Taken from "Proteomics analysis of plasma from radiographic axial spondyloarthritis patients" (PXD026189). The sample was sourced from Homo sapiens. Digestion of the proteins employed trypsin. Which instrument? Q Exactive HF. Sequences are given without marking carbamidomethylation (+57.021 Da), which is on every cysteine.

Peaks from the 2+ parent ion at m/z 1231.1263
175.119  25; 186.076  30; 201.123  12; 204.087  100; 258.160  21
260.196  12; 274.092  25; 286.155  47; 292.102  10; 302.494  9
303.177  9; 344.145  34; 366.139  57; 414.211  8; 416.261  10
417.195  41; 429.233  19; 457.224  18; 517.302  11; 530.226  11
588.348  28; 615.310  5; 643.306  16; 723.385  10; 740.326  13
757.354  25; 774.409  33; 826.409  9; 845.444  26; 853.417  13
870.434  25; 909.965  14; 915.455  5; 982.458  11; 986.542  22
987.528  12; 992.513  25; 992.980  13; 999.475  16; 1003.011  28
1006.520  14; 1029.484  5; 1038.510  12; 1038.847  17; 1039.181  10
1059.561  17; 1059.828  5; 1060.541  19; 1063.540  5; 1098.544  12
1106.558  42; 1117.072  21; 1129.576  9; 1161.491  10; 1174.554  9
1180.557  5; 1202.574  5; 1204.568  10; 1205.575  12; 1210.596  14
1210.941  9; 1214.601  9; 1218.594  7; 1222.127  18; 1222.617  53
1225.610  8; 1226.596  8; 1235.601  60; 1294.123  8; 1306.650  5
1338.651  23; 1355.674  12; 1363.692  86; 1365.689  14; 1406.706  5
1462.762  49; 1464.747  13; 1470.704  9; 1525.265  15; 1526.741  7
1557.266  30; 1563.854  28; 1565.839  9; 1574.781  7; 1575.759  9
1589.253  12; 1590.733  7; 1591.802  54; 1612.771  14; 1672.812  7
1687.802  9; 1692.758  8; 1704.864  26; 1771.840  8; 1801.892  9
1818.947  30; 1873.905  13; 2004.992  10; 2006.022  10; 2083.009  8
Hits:
* IDDIWNLEVKENFAGEATLQR - 0.99
Chemical formula: C109H169N29O36
Explained intensity: 56%
Source protein: Apolipoprotein B-100 (APOB, P04114)
Position in protein: 3538-3558
Taxon: Homo sapiens
Order not shown by the fragments: I1-D2, G15-E16
Peak annotations:
mz,ion
1363.692,y12
1235.601,y11
1591.802,y14
1222.617,precursor-NH3²⁺
1462.762,y13
286.155,y2-NH3
1106.558,y10
344.145,b3
774.409,y7
1818.947,y16
1003.011,y17²⁺
588.348,y5
845.444,y8
1704.864,y15
870.434,b7
992.513,y9
175.119,y1
757.354,b6
1338.651,b11-NH3
1117.072,y19²⁺
429.233,a4
457.224,b4
1222.127,precursor-H2O²⁺
1059.561,y18²⁺
999.475,b8
643.306,b5
909.965,y16²⁺
1873.905,b16
853.417,b7-NH3
740.326,b6-NH3
1098.544,b9
201.123,a2
1355.674,b11
530.226,int(DDIW)
982.458,b8-NH3
517.302,y4
2004.992,y17
416.261,y3
303.177,y2
1801.892,y16-NH3
414.211,int(IWN)
1574.781,y14-NH3
615.310,a5